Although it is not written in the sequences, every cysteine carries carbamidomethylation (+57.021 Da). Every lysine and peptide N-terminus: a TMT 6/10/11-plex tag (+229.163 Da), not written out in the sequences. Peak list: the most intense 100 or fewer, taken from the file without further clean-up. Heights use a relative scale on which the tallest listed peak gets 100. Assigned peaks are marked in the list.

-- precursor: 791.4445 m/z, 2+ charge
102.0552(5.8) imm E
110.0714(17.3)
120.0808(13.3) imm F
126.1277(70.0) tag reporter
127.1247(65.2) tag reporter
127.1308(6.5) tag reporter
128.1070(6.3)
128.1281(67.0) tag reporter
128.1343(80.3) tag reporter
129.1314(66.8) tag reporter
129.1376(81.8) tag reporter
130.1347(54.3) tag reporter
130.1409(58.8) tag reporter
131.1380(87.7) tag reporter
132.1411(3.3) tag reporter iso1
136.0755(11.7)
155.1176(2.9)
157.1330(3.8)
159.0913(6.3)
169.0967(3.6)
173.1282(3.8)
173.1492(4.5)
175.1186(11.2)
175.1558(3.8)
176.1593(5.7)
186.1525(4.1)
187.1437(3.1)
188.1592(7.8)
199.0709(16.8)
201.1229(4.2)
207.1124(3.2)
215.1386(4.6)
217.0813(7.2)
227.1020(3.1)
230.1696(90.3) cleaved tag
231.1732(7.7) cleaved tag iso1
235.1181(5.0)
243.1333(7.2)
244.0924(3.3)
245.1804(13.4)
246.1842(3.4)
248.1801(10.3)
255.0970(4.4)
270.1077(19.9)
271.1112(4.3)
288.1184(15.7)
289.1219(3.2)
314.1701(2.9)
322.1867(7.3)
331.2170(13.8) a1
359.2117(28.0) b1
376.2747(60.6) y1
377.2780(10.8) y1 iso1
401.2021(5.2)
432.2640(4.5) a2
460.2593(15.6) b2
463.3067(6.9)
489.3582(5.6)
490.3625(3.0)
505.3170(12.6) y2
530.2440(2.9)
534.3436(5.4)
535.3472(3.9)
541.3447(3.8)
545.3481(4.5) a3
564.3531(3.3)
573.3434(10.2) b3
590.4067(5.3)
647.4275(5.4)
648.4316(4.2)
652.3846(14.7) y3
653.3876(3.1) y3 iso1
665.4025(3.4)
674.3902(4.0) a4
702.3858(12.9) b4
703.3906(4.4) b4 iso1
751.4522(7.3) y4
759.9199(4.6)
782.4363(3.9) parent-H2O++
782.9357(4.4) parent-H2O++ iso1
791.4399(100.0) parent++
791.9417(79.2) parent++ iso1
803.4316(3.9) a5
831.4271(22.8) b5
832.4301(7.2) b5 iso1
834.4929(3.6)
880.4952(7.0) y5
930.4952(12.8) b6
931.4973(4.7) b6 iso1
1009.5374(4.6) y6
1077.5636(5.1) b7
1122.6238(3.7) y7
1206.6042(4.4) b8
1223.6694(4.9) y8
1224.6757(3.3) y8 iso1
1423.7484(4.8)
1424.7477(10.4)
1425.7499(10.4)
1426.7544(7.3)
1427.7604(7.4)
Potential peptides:
  ETLEEVFEK (90%)
Formula: C66[13C]8H118N12[15N]2O23
Calculated mass: 1580.8703 Da
Precursor mass error: +2.6 ppm
Backbone bonds with an ion: 8 of 8
Protein match: Nucleolin (Ncl, P09405)
Residues: 501-509
Taxon: Mus musculus
Order taken from the database: none

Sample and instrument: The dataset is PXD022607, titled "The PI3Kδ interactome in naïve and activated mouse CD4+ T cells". Species sampled: Mus musculus. Sample conditions: material: CD4+ T cell blasts; extract: streptavidin affinity purification; mixed: p110δ-AviTag vs control pull-down, unstimulated vs TCR-stimulated. Protein digestion was performed with trypsin. Acquisition: HCD on Q Exactive Plus.